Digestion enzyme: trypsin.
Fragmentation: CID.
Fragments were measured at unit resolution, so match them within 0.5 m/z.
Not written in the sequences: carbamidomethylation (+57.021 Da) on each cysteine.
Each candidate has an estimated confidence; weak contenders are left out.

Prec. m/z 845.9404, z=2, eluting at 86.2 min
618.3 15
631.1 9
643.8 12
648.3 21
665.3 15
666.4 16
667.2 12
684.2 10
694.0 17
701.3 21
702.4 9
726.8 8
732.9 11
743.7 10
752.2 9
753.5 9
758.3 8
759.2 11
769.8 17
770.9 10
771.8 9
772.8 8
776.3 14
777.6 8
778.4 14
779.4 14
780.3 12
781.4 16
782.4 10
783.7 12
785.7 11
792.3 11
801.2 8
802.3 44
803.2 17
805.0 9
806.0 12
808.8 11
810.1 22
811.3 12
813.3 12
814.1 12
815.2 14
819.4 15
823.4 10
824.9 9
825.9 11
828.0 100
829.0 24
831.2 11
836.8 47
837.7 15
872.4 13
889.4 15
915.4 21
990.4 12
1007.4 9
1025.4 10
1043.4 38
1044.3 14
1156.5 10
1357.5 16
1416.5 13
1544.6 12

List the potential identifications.
GYINSLGALTGGQALQQ, 0.99

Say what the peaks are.
631.1 b6-NH3
648.3 b6
684.2 y7-NH3
701.3 y7
702.4 y7 M+1
758.3 b8-H2O
759.2 b8-NH3
776.3 b8
802.3 y8
803.2 y8 M+1
836.8 prec-H2O(2+)
872.4 b9-NH3
889.4 b9
915.4 y9
990.4 b10
1025.4 y11-H2O
1043.4 y11
1044.3 y11 M+1
1156.5 y12
1357.5 y14
1544.6 b16

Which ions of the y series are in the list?
y7, y8, y9, y11, y12 and y14.